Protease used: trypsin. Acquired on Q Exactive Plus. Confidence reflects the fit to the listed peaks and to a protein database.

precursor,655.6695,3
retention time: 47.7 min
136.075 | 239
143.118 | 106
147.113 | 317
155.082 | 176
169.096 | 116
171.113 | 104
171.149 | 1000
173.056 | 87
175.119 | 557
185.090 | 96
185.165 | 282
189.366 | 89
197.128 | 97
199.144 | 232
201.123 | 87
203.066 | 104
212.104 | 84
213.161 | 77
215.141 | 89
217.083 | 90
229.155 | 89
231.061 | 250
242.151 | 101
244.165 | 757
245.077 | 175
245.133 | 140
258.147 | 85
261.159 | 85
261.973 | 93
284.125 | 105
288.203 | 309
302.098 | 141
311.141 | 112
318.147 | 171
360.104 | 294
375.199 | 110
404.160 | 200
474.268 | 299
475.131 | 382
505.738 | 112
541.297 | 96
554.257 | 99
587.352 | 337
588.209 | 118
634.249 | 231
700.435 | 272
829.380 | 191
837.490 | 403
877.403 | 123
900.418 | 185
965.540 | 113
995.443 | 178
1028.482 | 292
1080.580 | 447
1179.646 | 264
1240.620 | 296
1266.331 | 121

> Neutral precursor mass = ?
First m/z − 1.00728, then × 3: 1963.987 Da.

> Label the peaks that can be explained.
175.119 y1
288.203 y2
474.268 y4
587.352 y5
700.435 y6
837.490 y7
1080.580 y9
1179.646 y10
199.144 b2
171.149 a2
360.104 DDE internal
475.131 DDED internal

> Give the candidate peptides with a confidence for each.
VVDDEDLVDQHLIGELR - almost certain

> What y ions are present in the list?
y1, y2, y4, y5, y6, y7, y9 and y10.

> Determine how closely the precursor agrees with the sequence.
m/z calculated: 655.6690. Resulting error: +0.8 ppm.

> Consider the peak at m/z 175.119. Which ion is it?
m/z 175.119 is assigned as y1, that is, the last residue (R), charge 1+.